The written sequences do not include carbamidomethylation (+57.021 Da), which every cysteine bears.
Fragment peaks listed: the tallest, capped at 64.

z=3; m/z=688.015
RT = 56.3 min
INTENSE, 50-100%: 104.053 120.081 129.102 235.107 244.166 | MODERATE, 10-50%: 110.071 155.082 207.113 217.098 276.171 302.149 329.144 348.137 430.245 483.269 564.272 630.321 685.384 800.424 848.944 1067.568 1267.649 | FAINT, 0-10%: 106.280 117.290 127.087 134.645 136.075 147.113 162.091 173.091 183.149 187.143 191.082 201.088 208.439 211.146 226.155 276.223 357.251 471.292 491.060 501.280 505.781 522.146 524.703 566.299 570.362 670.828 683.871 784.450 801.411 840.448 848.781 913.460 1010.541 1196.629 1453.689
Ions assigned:
y1 +K	147.113
y2 +P	244.166
y3 +L	357.251
y4 +N	471.292
y5 +V	570.362
y6 +D	685.384
y7 +V	784.450
y9 +PE	1010.541
y9++	505.781
y10 +G	1067.568
y11 +E	1196.629
y12 +A	1267.649
y15++ +GFK	800.424
y16++ +P	848.944
y16+++	566.299
b2 +FS	235.107
y1-H2O	129.102
y2-H2O	226.155
y16-NH3++	840.448
b2-H2O	217.098
b3-H2O	348.137
a2	207.113
int PG-CO	127.087
int PG	155.082
int AE-CO	173.091
int LP-CO	183.149
int AE	201.088
int LP	211.146
int FK	276.171
int PGF	302.149
int DVN	329.144
int PGFK	430.245
int PGFKA	501.280
int PGFKAE	630.321
imm(M)	104.053
imm(F)	120.081
ID: FSMPGFKAEGPEVDVNLPK
Estimated confidence: secure
Chemical formula: C94H144N22O28S
Matched intensity: 83%
Residues the ladder does not order: F1-S2, G5-K7, P11-E12

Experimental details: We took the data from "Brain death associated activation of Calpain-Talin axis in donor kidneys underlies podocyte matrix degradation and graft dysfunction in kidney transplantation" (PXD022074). Organism(s): Homo sapiens. Experimental condition: run type: fraction series; material: kidney cortex biopsy, pooled; fraction: gel slice 05. Digestion was done with trypsin. The experiment used Q Exactive HF as its mass spectrometer.